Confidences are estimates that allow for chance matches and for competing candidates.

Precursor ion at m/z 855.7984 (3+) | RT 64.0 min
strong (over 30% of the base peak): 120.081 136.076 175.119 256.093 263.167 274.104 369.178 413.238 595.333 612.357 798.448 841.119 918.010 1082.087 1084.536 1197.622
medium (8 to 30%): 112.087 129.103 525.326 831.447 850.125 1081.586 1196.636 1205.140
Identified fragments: 112.087: R-NH3 immonium | 175.119: y_1+ | 256.093: b_2-H2O+ | 263.167: y_4++ | 274.104: b_2+ | 369.178: b_3-H2O+ | 413.238: y_7++ | 525.326: y_4+ | 595.333: y_5-NH3+ | 612.357: y_5+ | 798.448: y_22+++ | 850.125: prec-NH3+++ | 918.010: y_17++ | 1081.586: y_20-NH3++ | 1082.087: y_20-NH3++ iso1 | 1084.536: b_10+ | 1197.622: b_11+
Putative peptide: [+57.0215]-DTLTSRPAQGIVTTLENVSPPRR (confidence 0.35)
Measured neutral mass: 2564.373 Da

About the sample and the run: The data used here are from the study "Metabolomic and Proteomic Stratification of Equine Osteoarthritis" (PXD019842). The sample was sourced from Equus caballus. Sample details: material: synovial fluid; extract: ProteoMiner depleted. Proteolysis was carried out with trypsin. Acquisition instrument: Q Exactive.